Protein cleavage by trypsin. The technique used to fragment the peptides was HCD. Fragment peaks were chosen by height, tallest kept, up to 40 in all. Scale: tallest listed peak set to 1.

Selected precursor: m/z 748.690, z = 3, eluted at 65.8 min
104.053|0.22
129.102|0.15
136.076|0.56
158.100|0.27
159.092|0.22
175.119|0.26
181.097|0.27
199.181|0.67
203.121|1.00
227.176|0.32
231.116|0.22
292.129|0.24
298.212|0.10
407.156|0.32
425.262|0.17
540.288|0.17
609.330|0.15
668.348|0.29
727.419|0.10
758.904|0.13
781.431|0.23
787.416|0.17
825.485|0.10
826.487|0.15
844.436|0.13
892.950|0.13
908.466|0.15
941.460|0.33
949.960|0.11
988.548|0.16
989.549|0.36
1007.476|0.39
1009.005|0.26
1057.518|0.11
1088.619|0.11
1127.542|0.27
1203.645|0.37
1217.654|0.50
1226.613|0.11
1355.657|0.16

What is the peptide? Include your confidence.
MVDDGSGKVEVWC[Carbamidomethyl]IQDLHR
Match confidence: 0.99
Alternatives: none found

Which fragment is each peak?
104.05,immonium M
159.09,immonium W
175.12,y1+
203.12,a2+
231.12,b2+
425.26,y3+
540.29,y4+
668.35,y5+
781.43,y6+
941.46,y7+
949.96,y16++
1007.48,y17++
1127.54,y8+
1226.61,y9+
1355.66,y10+